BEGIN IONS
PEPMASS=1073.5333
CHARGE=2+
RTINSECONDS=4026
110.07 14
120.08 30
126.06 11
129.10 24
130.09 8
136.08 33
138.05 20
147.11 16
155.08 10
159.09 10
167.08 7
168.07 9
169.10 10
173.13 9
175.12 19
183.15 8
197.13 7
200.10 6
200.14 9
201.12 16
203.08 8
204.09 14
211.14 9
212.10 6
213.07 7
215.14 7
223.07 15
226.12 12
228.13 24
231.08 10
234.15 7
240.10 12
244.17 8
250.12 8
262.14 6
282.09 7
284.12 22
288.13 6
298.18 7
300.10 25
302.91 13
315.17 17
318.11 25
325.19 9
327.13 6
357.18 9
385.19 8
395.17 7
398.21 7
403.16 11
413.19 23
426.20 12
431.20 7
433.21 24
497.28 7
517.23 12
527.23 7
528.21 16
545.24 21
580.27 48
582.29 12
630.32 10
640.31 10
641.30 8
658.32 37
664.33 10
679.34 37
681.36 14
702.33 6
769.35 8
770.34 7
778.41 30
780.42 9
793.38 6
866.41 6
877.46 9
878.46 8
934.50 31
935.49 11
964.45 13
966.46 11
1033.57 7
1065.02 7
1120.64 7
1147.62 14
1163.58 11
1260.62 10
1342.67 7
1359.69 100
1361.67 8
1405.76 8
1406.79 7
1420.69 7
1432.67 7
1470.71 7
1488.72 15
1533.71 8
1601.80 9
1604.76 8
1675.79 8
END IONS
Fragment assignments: y1 +K = 147.11; y2 +D = 262.14; y4 +GN = 433.21; y5 +F = 580.27; y6 +V = 679.34; y7 +V = 778.41; y9 +GV = 934.50; y10 +V = 1033.57; y11 +N = 1147.62; y13 +PD = 1359.69; b2 +[Delta:H(2)C(2)]-GM[Oxidation] = 231.08; b3 +S = 318.11; b4 +L = 431.20; b5 +N = 545.24; b6 +L = 658.32; y1-H2O = 129.10; y1-NH3 = 130.09; y13-NH3 = 1342.67; y14-H2O = 1470.71; b2-CH4SO = 167.08; b2-H2O = 213.07; b3-H2O = 300.10; b4-H2O = 413.19; b5-H2O = 527.23; b5-NH3 = 528.21; b6-H2O = 640.31; b6-NH3 = 641.30; b7-H2O = 769.35; b7-NH3 = 770.34; b8-H2O = 866.41; a2 = 203.08; a6 = 630.32; parent-NH3 2+ = 1065.02; int. SL-CO = 173.13; int. LN-CO = 200.14; int. SL = 201.12; int. LN = 228.13; int. SLN = 315.17; int. PDN = 327.13; int. NLE = 357.18; int. PDNV = 426.20; imm F = 120.08
ID: [Delta:H(2)C(2)]-GM[Oxidation]SLNLEPDNVGVVVFGNDK
Confidence: 50%
Neutral mass: 2145.052 Da

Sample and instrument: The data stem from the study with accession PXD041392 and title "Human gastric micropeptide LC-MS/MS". Source organism: Homo sapiens. Experimental condition: extract: 3-10 kDa ultrafiltration fraction. For digestion, trypsin was used. MS instrument: Orbitrap Fusion Lumos | fragmentation: HCD.